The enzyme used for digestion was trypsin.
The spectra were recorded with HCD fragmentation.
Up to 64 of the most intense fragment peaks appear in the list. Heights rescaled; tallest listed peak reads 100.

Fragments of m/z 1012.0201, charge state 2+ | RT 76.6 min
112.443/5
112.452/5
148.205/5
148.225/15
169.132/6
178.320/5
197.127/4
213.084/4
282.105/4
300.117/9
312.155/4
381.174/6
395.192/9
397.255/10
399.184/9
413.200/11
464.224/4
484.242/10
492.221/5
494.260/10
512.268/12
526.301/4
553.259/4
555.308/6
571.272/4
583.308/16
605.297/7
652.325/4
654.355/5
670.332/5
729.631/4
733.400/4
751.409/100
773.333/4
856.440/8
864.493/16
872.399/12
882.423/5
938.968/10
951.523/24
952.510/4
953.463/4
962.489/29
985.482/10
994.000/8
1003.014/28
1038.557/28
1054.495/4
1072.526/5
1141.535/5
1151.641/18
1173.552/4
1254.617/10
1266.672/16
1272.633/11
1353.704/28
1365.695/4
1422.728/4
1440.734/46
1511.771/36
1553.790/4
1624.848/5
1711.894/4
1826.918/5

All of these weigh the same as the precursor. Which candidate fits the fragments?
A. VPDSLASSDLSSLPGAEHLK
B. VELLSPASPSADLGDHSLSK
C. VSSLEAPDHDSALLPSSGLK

VPDSLASSDLSSLPGAEHLK, listed as A. Match counts for b and y ions: 29 for A, 3 for B and 3 for C.

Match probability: 0.99
Peak labels:
- 169.132: a2
- 197.127: b2
- 300.117: int. PDS
- 312.155: b3
- 381.174: b4-H2O
- 397.255: y3
- 399.184: b4
- 413.200: int. PDSL
- 484.242: int. PDSLA
- 492.221: int. PGAEH
- 494.260: b5-H2O
- 512.268: b5
- 526.301: y4
- 571.272: int. PDSLAS
- 583.308: b6
- 652.325: b7-H2O
- 654.355: y6
- 670.332: b7
- 733.400: y7-H2O
- 751.409: y7
- 856.440: y17++
- 864.493: y8
- 872.399: b9
- 882.423: b18++
- 938.968: b19++
- 951.523: y9
- 962.489: y19++
- 985.482: b10
- 1003.014: precursor-H2O++
- 1038.557: y10
- 1054.495: b11-H2O
- 1072.526: b11
- 1141.535: b12-H2O
- 1151.641: y11
- 1254.617: b13-H2O
- 1266.672: y12
- 1272.633: b13
- 1353.704: y13
- 1422.728: y14-H2O
- 1440.734: y14
- 1511.771: y15
- 1624.848: y16
- 1711.894: y17
- 1826.918: y18